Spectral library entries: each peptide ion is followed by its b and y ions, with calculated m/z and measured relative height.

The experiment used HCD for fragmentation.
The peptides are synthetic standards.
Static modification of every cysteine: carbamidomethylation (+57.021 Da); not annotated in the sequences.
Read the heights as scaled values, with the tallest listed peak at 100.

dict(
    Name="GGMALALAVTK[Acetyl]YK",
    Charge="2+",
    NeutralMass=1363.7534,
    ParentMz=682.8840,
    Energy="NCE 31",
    ions=[(147.113,5,"y1"),(246.091,36,"b3"),(310.176,15,"y2"),(317.128,43,"b4"),(430.212,15,"b5"),(480.282,23,"y3"),(501.249,25,"b6"),(581.329,40,"y4"),(614.333,6,"b7"),(680.398,44,"y5"),(685.370,6,"b8"),(751.435,76,"y6"),(784.439,2,"b9"),(864.519,78,"y7"),(935.556,100,"y8"),(1048.640,41,"y9"),(1119.677,12,"y10")]
)

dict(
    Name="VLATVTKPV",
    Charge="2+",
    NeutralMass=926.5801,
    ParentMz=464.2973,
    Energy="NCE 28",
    ions=[(213.160,100,"b2"),(215.139,42,"y2"),(284.197,17,"b3"),(322.703,3,"y6^2"),(343.234,15,"y3"),(385.245,8,"b4"),(405.758,16,"b8^2"),(414.763,2,"y8^2"),(444.282,21,"y4"),(484.313,3,"b5"),(543.350,21,"y5"),(644.398,40,"y6"),(713.456,1,"b7"),(715.435,100,"y7"),(810.508,4,"b8"),(828.519,15,"y8")]
)

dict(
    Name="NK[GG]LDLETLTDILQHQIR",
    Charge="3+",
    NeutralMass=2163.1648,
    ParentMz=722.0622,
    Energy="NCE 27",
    ions=[(175.119,9,"y1"),(277.164,4,"y4^2"),(288.203,3,"y2"),(357.188,41,"b2"),(397.735,3,"y6^2"),(416.262,7,"y3"),(454.277,8,"y7^2"),(470.272,18,"b3"),(521.282,3,"b8^2"),(553.320,21,"y4"),(562.315,9,"y9^2"),(585.299,4,"b4"),(618.857,3,"y10^2"),(629.320,4,"b10^2"),(669.380,9,"y11^2"),(681.379,23,"y5"),(685.862,3,"b11^2"),(698.383,3,"b5"),(733.902,17,"y12^2"),(790.444,18,"y13^2"),(794.463,20,"y6"),(827.426,4,"b6"),(847.957,45,"y14^2"),(904.499,100,"y15^2"),(907.547,5,"y7"),(1022.574,8,"y8"),(1123.622,12,"y9"),(1257.632,5,"b10")]
)

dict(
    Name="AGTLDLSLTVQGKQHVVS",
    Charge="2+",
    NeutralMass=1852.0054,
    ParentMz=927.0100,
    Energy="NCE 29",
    ions=[(230.114,37,"b3"),(343.198,11,"b4"),(441.246,13,"y4"),(458.225,53,"b5"),(569.304,11,"y5"),(571.309,21,"b6"),(658.341,16,"b7"),(697.399,11,"y6"),(698.401,11,"y13^2"),(706.891,5,"b14^2"),(754.421,42,"y7"),(755.915,11,"y14^2"),(771.425,8,"b8"),(775.420,89,"b15^2"),(812.457,8,"y15^2"),(824.954,100,"b16^2"),(872.472,11,"b9"),(874.489,71,"b17^2"),(882.479,21,"y8"),(981.548,32,"y9"),(1082.595,63,"y10"),(1195.679,32,"y11"),(1282.711,58,"y12"),(1395.795,18,"y13"),(1412.774,16,"b14"),(1510.822,16,"y14")]
)